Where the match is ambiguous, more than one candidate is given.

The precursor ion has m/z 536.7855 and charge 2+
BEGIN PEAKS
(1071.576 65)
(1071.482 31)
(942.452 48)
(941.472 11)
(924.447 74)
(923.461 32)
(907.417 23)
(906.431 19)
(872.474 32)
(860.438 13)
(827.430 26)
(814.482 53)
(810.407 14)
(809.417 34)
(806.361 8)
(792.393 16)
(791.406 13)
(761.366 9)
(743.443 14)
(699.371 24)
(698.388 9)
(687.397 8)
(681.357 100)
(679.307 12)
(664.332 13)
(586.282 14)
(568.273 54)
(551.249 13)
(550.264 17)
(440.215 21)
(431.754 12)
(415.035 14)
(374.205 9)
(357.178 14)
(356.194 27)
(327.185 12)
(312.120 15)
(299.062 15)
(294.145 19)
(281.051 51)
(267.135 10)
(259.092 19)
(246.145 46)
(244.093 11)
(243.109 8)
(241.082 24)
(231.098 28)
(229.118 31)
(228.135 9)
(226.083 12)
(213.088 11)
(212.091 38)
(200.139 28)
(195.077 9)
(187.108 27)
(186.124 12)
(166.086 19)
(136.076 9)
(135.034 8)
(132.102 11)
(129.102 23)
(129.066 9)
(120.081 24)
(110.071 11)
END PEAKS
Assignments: {"y1": 132.102, "y2": 246.145, "y3": 374.205, "y6": 743.443, "y7": 814.482, "b2": 259.092, "b5": 586.282, "b6": 699.371, "b7": 827.430, "b8": 941.472, "y2-18": 228.135, "y2-17": 229.118, "y3-18": 356.194, "y3-17": 357.178, "b2-18": 241.082, "b3-18": 312.120, "b4-18": 440.215, "b5-18": 568.273, "b6-18": 681.357, "b7-18": 809.417, "b7-17": 810.407, "b8-18": 923.461, "b8-17": 924.447, "a2": 231.098, "internal AK": 200.139, "internal QN": 243.109}
Leading candidate: EEAKQIQNL
P(correct): 99%
Modifications: none
Chemical formula: C45H77N13O17
Error: +0.4 ppm
Bond coverage: 6 of 8
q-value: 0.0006
Observed mass: 1071.556 Da
Order not fixed by the main ion series: K4-Q5

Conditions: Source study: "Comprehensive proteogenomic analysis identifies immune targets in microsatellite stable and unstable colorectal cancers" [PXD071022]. The material is from Homo sapiens. The sample: material: primary tumor tissue (large intestine); clinical group: colorectal adenocarcinoma; extract: HLA class I peptides (W6/32 immunoprecipitation). Keep in mind that nobody digested this sample with a protease before measuring it. Measurements were performed with Orbitrap Ascend as the instrument.